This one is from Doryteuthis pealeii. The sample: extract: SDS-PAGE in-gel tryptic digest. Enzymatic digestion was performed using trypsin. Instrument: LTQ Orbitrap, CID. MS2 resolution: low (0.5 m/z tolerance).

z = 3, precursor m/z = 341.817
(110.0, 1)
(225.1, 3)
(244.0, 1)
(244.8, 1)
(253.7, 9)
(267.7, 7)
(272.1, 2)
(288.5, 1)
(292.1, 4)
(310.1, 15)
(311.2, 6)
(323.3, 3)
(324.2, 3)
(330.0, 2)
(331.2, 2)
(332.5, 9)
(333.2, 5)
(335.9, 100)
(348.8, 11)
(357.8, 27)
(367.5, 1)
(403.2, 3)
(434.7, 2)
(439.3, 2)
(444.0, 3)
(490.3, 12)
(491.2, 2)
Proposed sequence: HGDSHSMPR
Confidence: 98%
Next best: none
PTMs: none; Intensity explained: 78%; Cleavages seen: 5 of 8; Residues whose order the peaks leave open: G2-D3, S4-H5, P8-R9
Fragment assignments:
ion	m/z
y2	272.1
y3	403.2
y4	490.3
y6^2	357.8
y8^2	444.0
b3	310.1
b5^2	267.7
y6-H2O^2	348.8
b3-H2O	292.1
precursor-H2O^3	335.9
y4 M+1	491.2